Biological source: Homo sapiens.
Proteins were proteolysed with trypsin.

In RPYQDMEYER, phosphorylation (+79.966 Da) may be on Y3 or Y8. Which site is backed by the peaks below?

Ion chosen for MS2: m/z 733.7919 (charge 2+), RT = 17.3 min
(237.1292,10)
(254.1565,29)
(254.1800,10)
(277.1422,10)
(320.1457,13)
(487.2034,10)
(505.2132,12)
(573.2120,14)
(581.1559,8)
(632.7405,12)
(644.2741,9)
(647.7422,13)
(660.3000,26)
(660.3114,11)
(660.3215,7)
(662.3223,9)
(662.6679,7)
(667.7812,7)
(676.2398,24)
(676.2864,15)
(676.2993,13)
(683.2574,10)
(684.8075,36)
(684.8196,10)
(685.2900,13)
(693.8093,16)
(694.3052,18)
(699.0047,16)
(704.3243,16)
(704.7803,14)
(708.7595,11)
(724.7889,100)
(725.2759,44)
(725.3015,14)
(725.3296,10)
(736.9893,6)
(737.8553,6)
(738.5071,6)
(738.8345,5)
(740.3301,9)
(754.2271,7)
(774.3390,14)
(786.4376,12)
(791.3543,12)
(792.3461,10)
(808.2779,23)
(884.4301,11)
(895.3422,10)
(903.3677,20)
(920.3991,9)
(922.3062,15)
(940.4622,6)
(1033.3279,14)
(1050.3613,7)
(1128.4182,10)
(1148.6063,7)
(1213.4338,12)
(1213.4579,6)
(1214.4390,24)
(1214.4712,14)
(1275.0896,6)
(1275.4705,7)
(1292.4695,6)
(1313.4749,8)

The site turns out to be Y8: RPYQDMEY[Phospho]ER. A modification at Y8 accounts for y4 at 676.2398, b6 at 791.3543 and y6 at 922.3062, whereas one at Y3 does not.

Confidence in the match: secure, 99%
Peak identities: 573.2120 is b8-H2O++ | 660.3114 is b5 | 676.2398 is y4 | 684.8075 is prec-H3PO4++ | 724.7889 is prec-H2O++ | 725.2759 is prec-NH3++ | 774.3390 is b6-NH3 | 791.3543 is b6 | 903.3677 is b7-NH3 | 920.3991 is b7 | 922.3062 is y6 | 1033.3279 is y7-NH3 | 1050.3613 is y7 | 1213.4338 is y8 | 1292.4695 is b9